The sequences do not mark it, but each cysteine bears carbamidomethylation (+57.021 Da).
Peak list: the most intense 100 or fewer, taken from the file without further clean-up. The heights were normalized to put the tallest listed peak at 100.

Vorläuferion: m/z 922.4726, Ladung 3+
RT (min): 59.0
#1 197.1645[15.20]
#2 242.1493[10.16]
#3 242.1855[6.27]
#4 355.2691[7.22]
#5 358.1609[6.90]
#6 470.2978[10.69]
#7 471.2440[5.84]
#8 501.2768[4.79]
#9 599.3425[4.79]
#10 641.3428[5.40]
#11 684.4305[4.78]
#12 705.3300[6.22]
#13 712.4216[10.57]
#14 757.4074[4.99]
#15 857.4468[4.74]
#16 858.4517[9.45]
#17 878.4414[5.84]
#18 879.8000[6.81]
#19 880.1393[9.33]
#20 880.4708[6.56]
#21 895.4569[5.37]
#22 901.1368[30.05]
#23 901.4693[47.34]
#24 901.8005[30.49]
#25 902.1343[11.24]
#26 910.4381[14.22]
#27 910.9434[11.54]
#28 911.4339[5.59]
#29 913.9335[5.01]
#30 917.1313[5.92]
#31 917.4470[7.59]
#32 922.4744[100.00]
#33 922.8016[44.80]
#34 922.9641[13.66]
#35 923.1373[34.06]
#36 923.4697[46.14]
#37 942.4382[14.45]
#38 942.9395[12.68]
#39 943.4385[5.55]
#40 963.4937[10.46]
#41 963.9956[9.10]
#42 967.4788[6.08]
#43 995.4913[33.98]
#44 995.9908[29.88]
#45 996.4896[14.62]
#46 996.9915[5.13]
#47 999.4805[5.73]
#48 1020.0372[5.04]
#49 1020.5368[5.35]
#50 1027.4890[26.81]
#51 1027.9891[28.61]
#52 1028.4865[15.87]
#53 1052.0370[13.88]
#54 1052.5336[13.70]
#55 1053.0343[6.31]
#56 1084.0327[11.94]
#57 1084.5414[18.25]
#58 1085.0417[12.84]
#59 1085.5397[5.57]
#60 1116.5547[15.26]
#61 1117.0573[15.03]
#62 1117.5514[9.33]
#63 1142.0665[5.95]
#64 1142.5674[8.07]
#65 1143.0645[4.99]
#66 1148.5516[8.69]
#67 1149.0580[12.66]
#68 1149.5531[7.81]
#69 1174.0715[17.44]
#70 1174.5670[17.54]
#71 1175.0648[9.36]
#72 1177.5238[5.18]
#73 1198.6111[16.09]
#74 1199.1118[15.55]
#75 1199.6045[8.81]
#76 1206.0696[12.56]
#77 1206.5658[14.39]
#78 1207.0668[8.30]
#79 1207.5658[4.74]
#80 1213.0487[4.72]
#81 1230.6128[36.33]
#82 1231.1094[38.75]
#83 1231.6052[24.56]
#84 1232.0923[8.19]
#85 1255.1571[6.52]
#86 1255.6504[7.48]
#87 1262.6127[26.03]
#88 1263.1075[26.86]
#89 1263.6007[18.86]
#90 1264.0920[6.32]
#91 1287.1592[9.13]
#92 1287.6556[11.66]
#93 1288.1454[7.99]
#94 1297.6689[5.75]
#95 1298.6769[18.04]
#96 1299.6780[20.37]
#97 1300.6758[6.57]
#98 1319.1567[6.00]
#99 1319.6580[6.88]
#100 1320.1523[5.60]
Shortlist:
#1 KILDEIGIGGERLEM(ox)YNLSAAM(ox)GPR, probability 90%
Molecular formula: C118H197N33O39S2
Monoisotopic mass: 2764.3888 Da
Neutral mass: 2764.396 Da
Peak annotations: 705.3300 [y7+], 913.9335 [y16++], 942.4382 [y17++], 1027.4890 [y19++], 1084.0327 [y20++], 1148.5516 [y21++], 1206.0696 [y22++], 1262.6127 [y23++], 1319.1567 [y24++], 242.1855 [b2+], 355.2691 [b3+], 470.2978 [b4+], 599.3425 [b5+], 712.4216 [b6+], 910.4381 [y17-CH4SO++], 995.4913 [y19-CH4SO++], 1052.0370 [y20-CH4SO++], 1116.5547 [y21-CH4SO++], 1174.0715 [y22-CH4SO++], 1230.6128 [y23-CH4SO++], 1287.1592 [b24-H2O++], 684.4305 [a6+], 901.1368 [prec-CH4SO+++], 922.4744 [prec+++], 358.1609 [internal LDE], 471.2440 [internal ILDE], 901.4693 [prec-CH4SO+++ iso1], 901.8005 [prec-CH4SO+++ iso2], 902.1343 [prec-CH4SO+++ iso3], 910.9434 [y17-CH4SO++ iso1], 922.8016 [prec+++ iso1], 923.1373 [prec+++ iso2], 923.4697 [prec+++ iso3], 942.9395 [y17++ iso1], 943.4385 [y17++ iso2], 995.9908 [y19-CH4SO++ iso1], 996.4896 [y19-CH4SO++ iso2], 996.9915 [y19-CH4SO++ iso3], 1027.9891 [y19++ iso1], 1028.4865 [y19++ iso2], 1052.5336 [y20-CH4SO++ iso1], 1053.0343 [y20-CH4SO++ iso2], 1084.5414 [y20++ iso1], 1085.0417 [y20++ iso2], 1085.5397 [y20++ iso3], 1117.0573 [y21-CH4SO++ iso1], 1117.5514 [y21-CH4SO++ iso2], 1149.0580 [y21++ iso1], 1149.5531 [y21++ iso2], 1174.5670 [y22-CH4SO++ iso1], 1175.0648 [y22-CH4SO++ iso2], 1206.5658 [y22++ iso1], 1207.0668 [y22++ iso2], 1207.5658 [y22++ iso3], 1231.1094 [y23-CH4SO++ iso1], 1231.6052 [y23-CH4SO++ iso2], 1263.1075 [y23++ iso1], 1263.6007 [y23++ iso2], 1264.0920 [y23++ iso3], 1287.6556 [b24-H2O++ iso1], 1319.6580 [y24++ iso1], 1320.1523 [y24++ iso2]

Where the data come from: Species: Moorella thermoacetica ATCC 39073. Sample details: strain: ATCC 39073; material: spores; treatment: sporulation at 55 °C; medium: meat liver agar; extract: total spore protein extract. Enzymatic digestion was performed using trypsin. The spectra come from Exactive Plus, and fragmentation was by HCD.